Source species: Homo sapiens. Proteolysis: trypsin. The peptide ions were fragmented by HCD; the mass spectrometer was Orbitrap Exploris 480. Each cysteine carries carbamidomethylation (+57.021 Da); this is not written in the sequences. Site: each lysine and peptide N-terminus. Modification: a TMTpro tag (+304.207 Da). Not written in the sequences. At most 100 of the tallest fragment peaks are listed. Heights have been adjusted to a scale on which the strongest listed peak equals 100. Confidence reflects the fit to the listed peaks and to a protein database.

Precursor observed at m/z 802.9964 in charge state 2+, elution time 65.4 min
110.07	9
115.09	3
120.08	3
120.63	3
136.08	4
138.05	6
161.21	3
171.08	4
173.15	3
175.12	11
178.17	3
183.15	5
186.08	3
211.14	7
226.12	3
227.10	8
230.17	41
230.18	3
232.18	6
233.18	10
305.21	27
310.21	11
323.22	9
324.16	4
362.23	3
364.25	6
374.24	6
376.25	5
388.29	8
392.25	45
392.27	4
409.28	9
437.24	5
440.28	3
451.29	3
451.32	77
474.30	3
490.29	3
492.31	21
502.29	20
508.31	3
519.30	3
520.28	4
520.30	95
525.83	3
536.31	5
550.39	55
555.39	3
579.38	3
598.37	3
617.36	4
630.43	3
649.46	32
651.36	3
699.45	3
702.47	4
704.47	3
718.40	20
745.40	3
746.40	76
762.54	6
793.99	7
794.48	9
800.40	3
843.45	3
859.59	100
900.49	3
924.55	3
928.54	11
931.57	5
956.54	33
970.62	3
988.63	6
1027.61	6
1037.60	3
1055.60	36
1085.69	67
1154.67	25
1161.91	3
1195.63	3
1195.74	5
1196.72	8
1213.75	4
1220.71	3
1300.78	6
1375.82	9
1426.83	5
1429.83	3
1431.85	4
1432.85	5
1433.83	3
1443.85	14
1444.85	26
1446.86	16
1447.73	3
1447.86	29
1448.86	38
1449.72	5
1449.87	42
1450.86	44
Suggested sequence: SQPEPLVVK, confident, 99%
Chemical formula: C61[13C]14H127N13[15N]4O20; Theoretical neutral mass: 1603.9794 Da; Precursor error: -0.7 ppm; Matched intensity: 64%; Cleavages seen: 8 of 8; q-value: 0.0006; Stretches of unproven order: none
Annotation:
y1 451.32
y2 550.39
y3 649.46
y4 762.54
y5 859.59
y6 988.63
y7 1085.69
y8 1213.75
b1 392.25
b2 520.30
b3 617.36
b4 746.40
b5 843.45
b6 956.54
b7 1055.60
b8 1154.67
y6-H2O 970.62
y8-H2O 1195.74
y8-NH3 1196.72
y8-H2O++ 598.37
b2-H2O 502.29
b7-H2O 1037.60
a1 364.25
a2 492.31
a4 718.40
a6 928.54
a7 1027.61
precursor-H2O++ 793.99
precursor-NH3++ 794.48
int(PL-CO) 183.15
int(PL) 211.14
int(QP) 226.12
int(PE) 227.10
int(PLV) 310.21
int(PEP) 324.16
int(PEPL) 437.24
int(PEPLV) 536.31
intact tag 305.21